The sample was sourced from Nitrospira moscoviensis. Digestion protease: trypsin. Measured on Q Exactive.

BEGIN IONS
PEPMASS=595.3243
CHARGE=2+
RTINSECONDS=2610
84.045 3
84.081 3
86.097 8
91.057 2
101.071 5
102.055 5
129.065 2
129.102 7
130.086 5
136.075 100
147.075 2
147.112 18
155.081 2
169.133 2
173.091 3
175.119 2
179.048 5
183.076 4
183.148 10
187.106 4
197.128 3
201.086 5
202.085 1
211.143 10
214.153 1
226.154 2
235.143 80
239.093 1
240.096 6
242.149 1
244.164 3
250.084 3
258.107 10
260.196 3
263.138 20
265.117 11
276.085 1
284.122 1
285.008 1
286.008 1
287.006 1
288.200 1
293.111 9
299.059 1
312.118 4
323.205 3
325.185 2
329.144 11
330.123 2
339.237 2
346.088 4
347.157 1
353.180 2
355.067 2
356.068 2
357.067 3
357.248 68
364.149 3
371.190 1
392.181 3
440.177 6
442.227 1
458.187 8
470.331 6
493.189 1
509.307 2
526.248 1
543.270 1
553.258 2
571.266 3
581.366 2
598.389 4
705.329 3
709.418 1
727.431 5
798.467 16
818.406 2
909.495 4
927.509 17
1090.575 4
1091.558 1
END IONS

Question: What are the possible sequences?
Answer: VYEAEQIPIK (confidence 99%)

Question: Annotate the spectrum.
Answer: [(84.045, "Imm-E-H2O"), (84.081, "Imm-K-NH3"), (86.097, "Imm-L/I"), (101.071, "Imm-Q"), (102.055, "Imm-E"), (129.102, "y1-H2O+"), (130.086, "y1-NH3+"), (136.075, "Imm-Y"), (147.112, "y1+"), (173.091, "internal-EA-CO"), (183.076, "internal-EA-H2O"), (183.148, "internal-IP-CO"), (201.086, "internal-EA"), (211.143, "internal-IP"), (214.153, "internal-QI-CO"), (235.143, "a2+"), (240.096, "internal-EQ-H2O"), (242.149, "internal-QI"), (258.107, "internal-EQ"), (260.196, "y2+"), (263.138, "b2+"), (265.117, "internal-YE-CO"), (293.111, "internal-YE"), (329.144, "internal-AEQ"), (339.237, "y3-H2O+"), (353.180, "internal-EQI-H2O"), (357.248, "y3+"), (364.149, "internal-YEA"), (371.190, "internal-EQI"), (392.181, "b3+"), (442.227, "internal-AEQI"), (458.187, "internal-EAEQ"), (470.331, "y4+"), (493.189, "internal-YEAE"), (581.366, "y5-NH3+"), (598.389, "y5+"), (709.418, "y6-H2O+"), (727.431, "y6+"), (798.467, "y7+"), (909.495, "y8-H2O+"), (927.509, "y8+"), (1090.575, "y9+")]

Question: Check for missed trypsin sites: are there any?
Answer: Missed sites: 0.

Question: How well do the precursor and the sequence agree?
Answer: Computed m/z 595.3268, giving -4.2 ppm error.